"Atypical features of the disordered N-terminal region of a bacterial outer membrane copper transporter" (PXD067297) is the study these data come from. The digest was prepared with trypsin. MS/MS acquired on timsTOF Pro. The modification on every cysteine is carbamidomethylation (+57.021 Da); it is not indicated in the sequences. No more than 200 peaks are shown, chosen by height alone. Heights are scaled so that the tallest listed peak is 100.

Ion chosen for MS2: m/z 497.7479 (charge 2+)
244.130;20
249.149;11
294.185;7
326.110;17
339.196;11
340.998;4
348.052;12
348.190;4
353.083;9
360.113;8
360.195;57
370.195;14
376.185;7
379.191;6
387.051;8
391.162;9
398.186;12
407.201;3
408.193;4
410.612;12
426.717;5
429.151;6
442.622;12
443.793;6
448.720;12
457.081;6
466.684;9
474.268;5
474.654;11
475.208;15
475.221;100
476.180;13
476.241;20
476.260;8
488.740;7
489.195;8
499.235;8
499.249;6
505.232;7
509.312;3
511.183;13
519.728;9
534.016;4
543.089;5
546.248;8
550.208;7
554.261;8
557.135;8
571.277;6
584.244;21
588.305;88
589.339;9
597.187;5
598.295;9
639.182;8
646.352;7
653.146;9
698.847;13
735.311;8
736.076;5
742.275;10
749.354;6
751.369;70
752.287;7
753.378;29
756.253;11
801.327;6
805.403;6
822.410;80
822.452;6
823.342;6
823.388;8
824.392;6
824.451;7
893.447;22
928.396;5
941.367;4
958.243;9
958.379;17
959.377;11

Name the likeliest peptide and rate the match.
TAAYLDGAGR
Probability correct: 99%

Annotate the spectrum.
475.22	y5
588.31	y6
822.41	y8
751.37	y7
360.20	y4
893.45	y9
244.13	b3
488.74	p-H2O(2+)
376.19	y7(2+)
571.28	y6-NH3
348.19	AYL internal

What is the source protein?
Regulator of CtrA degradation RcdA (rcdA, A0A0H3CD07), residues 40 to 49.

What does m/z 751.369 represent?
You are looking at y7 at m/z 751.369, which corresponds to the last 7 residues (YLDGAGR), charge 1+.